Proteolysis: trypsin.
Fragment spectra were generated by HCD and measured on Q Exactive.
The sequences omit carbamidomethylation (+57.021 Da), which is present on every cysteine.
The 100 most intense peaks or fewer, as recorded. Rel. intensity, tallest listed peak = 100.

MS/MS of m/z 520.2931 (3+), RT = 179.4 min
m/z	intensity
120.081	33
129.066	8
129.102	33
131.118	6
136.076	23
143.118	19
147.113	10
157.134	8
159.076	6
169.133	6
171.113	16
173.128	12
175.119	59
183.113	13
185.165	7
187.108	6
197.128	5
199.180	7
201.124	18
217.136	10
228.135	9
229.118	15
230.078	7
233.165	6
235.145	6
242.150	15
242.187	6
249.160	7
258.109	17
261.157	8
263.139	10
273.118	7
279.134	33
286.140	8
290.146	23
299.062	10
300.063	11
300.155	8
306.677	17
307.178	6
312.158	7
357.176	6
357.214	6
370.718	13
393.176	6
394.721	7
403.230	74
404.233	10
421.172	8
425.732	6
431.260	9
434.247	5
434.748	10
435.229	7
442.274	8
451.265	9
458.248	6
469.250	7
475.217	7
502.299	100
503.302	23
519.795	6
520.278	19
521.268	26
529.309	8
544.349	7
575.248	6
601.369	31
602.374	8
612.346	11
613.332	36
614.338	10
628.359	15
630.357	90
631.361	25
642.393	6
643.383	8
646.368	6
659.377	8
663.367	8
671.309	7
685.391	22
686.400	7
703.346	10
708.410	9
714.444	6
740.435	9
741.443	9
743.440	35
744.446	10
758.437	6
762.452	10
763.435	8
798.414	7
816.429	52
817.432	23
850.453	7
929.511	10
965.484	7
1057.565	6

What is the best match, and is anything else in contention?
LKDIASGMLQVLDR [98%]

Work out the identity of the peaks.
[(175.119, "y1"), (290.146, "y2"), (403.230, "y3"), (502.299, "y4"), (630.357, "y5"), (743.440, "y6"), (242.187, "b2"), (357.214, "b3"), (685.391, "b7"), (816.429, "b8"), (929.511, "b9"), (1057.565, "b10"), (273.118, "y2-NH3"), (612.346, "y5-H2O"), (613.332, "y5-NH3"), (306.677, "y5-H2O²⁺"), (798.414, "b8-H2O"), (159.076, "int AS"), (201.124, "int DI-CO"), (228.135, "int QV"), (229.118, "int DI"), (242.150, "int LQ"), (300.155, "int DIA"), (307.178, "y5-H2O²⁺ iso1"), (404.233, "y3 iso1"), (503.302, "y4 iso1"), (614.338, "y5-NH3 iso1"), (631.361, "y5 iso1"), (686.400, "b7 iso1"), (744.446, "y6 iso1"), (817.432, "b8 iso1")]

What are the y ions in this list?
y1, y2, y3, y4, y5 and y6.

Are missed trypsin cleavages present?
The count is 1, after K2.

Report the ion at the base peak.
m/z 502.299: y4, the last 4 residues (VLDR), charge 1+.